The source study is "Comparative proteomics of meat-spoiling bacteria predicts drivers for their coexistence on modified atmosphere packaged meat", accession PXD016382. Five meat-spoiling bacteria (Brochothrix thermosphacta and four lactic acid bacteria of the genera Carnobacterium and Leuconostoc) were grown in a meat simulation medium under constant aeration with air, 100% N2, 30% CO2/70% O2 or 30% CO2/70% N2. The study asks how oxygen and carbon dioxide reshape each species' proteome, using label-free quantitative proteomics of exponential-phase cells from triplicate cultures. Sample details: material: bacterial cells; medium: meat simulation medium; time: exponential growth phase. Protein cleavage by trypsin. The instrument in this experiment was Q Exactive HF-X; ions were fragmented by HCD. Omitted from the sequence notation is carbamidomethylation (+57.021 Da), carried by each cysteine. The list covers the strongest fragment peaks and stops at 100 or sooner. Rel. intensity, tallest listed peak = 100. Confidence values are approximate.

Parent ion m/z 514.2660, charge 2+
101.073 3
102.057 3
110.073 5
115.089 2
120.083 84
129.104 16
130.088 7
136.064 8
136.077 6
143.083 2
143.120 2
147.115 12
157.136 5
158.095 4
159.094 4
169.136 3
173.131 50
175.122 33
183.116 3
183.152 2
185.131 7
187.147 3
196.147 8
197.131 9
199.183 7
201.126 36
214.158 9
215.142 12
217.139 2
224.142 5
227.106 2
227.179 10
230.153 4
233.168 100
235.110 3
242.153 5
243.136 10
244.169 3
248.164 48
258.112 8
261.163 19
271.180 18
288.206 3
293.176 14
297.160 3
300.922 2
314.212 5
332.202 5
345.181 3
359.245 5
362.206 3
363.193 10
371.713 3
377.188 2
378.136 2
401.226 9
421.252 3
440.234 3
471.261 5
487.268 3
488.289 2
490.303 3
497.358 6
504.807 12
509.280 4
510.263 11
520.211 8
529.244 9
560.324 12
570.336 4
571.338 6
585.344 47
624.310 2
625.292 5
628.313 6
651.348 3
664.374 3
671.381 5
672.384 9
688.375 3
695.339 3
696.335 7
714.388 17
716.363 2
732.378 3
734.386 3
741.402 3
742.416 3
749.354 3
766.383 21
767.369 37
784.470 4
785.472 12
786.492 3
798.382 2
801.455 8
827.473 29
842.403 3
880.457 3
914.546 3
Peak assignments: y(1) = 147.115; y(2) = 248.164; y(3) = 363.193; y(4) = 510.263; y(5) = 625.292; y(6) = 696.335; y(7) = 767.369; y(8) = 880.457; b(2) = 261.163; b(3) = 332.202; y(1)-H2O = 129.104; y(1)-NH3 = 130.088; y(2)-H2O = 230.153; y(3)-H2O = 345.181; y(7)-H2O = 749.354; a(2) = 233.168; int AAD = 258.112; int DFN[+0.9840] = 378.136; immonium F = 120.083
Likeliest peptide: FIAADFN[+0.9840]TK
Confidence: confident, 99%
Modified residues: deamidation on N7
Elemental formula: C48H70N10O15
Matched intensity: 38%
Bond coverage: 8 of 8
Source protein: Biotin carboxylase (accC, A0A1D2KVA8)
Position in protein: 432-440
Species: Brochothrix thermosphacta
Order not shown by the fragments: none